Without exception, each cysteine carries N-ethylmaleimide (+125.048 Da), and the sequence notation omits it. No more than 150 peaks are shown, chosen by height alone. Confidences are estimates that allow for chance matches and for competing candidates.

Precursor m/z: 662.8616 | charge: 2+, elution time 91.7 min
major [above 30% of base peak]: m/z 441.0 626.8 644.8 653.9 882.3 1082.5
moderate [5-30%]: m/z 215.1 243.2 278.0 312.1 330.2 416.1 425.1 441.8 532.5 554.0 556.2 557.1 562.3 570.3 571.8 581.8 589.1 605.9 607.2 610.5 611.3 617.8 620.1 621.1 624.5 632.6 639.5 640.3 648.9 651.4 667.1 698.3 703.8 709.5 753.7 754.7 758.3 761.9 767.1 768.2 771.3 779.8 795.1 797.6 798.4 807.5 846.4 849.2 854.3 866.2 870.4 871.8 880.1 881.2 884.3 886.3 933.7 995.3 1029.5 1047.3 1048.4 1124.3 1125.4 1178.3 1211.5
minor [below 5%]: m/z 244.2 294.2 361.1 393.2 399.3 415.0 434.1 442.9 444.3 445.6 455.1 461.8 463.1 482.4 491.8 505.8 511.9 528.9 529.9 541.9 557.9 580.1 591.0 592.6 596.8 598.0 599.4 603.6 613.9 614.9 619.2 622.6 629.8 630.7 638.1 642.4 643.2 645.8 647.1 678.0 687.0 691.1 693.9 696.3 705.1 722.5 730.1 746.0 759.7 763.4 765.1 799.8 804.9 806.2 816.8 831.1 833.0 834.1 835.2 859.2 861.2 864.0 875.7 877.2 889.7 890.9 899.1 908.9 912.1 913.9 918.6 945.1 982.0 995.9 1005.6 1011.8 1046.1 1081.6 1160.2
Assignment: IESISQLLYMK, 99%
PTMs: none
Bonds covered: 9 of 10
Neutral mass: 1323.709 Da
Stretches of unproven order: S3-I4
Peak assignments:
  1082.5 y(9)
  441.0 y(3)
  653.9 precursor-H2O++
  882.3 y(7)
  866.2 b(8)-H2O
  554.0 y(4)
  884.3 b(8)
  795.1 y(6)
  771.3 b(7)
  667.1 y(5)
  1047.3 b(9)
  425.1 b(4)-H2O
  312.1 b(3)-H2O
  1178.3 b(10)
  215.1 a(2)
  1029.5 b(9)-H2O
  441.8 y(3) M+1
  278.0 y(2)
  1048.4 b(9) M+1
  1211.5 y(10)
  415.0 a(4)

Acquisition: Cleaved with trypsin. Acquired on Orbitrap Fusion Lumos with CID. Fragments were measured at unit resolution, so match them within 0.5 m/z.